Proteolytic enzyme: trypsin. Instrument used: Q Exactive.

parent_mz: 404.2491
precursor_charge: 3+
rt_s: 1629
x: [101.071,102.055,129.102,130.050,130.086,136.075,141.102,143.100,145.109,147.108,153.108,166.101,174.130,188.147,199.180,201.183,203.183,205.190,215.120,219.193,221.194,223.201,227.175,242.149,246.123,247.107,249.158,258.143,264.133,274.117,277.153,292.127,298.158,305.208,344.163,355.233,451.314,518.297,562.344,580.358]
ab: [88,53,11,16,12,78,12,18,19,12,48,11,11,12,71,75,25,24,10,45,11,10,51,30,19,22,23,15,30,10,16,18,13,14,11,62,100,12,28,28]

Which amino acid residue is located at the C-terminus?
Residue: lysine (K).

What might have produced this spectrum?
QLLYLEK[iTRAQ8plex]
Conf.: 98%

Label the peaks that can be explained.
{"y1": 451.314, "y2": 580.358, "b2": 242.149, "b3": 355.233, "b4": 518.297, "y2-H2O": 562.344, "a1": 101.071, "immonium E": 102.055, "immonium Y": 136.075}

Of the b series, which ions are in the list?
b2, b3 and b4.

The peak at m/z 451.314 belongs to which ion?
The ion observed at m/z 451.314 is y1. It represents the last residue (K), charge 1+.

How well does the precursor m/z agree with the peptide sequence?
Calculated m/z 404.2498 implies an error of -1.7 ppm.

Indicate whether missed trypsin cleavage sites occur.
None were missed.